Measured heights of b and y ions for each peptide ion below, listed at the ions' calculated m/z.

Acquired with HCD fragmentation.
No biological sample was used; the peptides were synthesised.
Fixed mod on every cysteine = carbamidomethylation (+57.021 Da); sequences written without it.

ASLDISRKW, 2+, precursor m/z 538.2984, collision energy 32
159.076	19	b_2
205.097	6	y_1
272.160	2	b_3
333.192	4	y_2
345.208	9	y_5++
387.187	17	b_4
402.722	15	y_6++
436.253	2	b_8++
459.264	33	y_7++
489.293	5	y_3
500.271	1	b_5
502.780	28	y_8++
576.325	46	y_4
689.409	49	y_5
743.405	3	b_7
804.436	100	y_6
871.500	9	b_8
917.520	30	y_7
1004.552	7	y_8

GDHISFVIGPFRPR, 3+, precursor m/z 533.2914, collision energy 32
173.056	1	b_2
175.119	2	y_1
272.172	3	y_2
310.115	34	b_3
336.701	2	y_5++
365.211	5	y_6++
421.753	5	y_7++
423.199	5	b_4
428.273	1	y_3
471.288	6	y_8++
510.231	2	b_5
544.822	11	y_9++
575.341	1	y_4
588.338	100	y_10++
644.880	50	y_11++
657.299	1	b_6
663.851	1	b_12++
672.394	3	y_5
712.378	7	b_13++
713.409	5	y_12++
729.415	6	y_6
756.367	3	b_7
842.500	3	y_7
869.452	1	b_8
926.473	1	b_9
941.568	1	y_8
1175.668	1	y_10

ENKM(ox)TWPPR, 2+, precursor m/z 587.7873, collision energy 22
175.119	9	y_1
272.172	14	y_2
369.224	100	y_3
466.245	23	y_7++
523.266	28	y_8++
555.304	37	y_4
656.352	15	y_5
803.387	16	y_6
806.350	20	b_6

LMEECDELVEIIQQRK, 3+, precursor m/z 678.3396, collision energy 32
147.113	10	y_1
216.140	2	y_3++
245.132	49	b_2
303.214	10	y_2
336.711	4	y_5++
374.174	11	b_3
393.253	6	y_6++
431.272	18	y_3
457.775	10	y_7++
503.217	3	b_4
507.309	11	y_8++
559.331	57	y_4
563.851	11	y_9++
628.372	19	y_10++
672.415	59	y_5
685.886	21	y_11++
765.901	47	y_12++
778.275	3	b_6
785.499	43	y_6
830.422	46	y_13++
894.943	100	y_14++
907.317	8	b_7
914.542	91	y_7
960.464	33	y_15++
1013.610	56	y_8
1020.401	4	b_8
1119.470	2	b_9
1126.694	23	y_9
1248.512	2	b_10
1255.737	10	y_10
1370.764	10	y_11
1530.794	3	y_12

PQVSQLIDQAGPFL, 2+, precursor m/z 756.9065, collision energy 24
132.102	3	y_1
226.119	12	b_2
279.170	9	y_2
325.187	35	b_3
376.223	100	y_3
412.219	11	b_4
433.245	86	y_4
504.282	38	y_5
540.278	20	b_5
632.340	16	y_6
653.362	49	b_6
747.367	65	y_7
766.446	98	b_7
860.451	19	y_8
881.473	19	b_8
973.535	10	y_9
1009.531	22	b_9
1080.568	49	b_10
1101.594	3	y_10
1137.590	65	b_11
1188.626	6	y_11
1381.711	6	b_13

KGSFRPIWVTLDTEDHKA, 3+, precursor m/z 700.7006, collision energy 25
218.150	3	y_2
355.209	5	y_3
464.722	1	y_8++
470.236	1	y_4
486.774	3	b_8++
515.246	3	y_9++
536.309	7	b_9++
586.832	5	b_10++
643.374	4	b_11++
700.888	100	b_12++
751.412	2	b_13++
815.353	5	y_7
873.446	7	b_15++
941.976	5	b_16++
986.500	7	y_17++

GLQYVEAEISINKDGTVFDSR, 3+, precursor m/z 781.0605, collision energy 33
171.113	38	b_2
175.119	18	y_1
262.151	100	y_2
299.171	53	b_3
312.161	5	y_5++
377.178	8	y_3
391.196	6	y_7++
462.235	12	b_4
512.757	6	y_9++
524.246	15	y_4
623.315	11	y_5
626.320	5	y_11++
669.836	19	y_12++
690.346	5	b_6
724.362	5	y_6
726.378	19	y_13++
790.899	5	y_14++
826.418	23	y_15++
890.425	3	b_8
890.939	28	y_16++
896.411	46	y_8
940.473	27	y_17++
1022.005	24	y_18++
1024.506	16	y_9
1251.633	17	y_11
1338.665	44	y_12
1451.749	12	y_13
1580.792	5	y_14
1651.829	6	y_15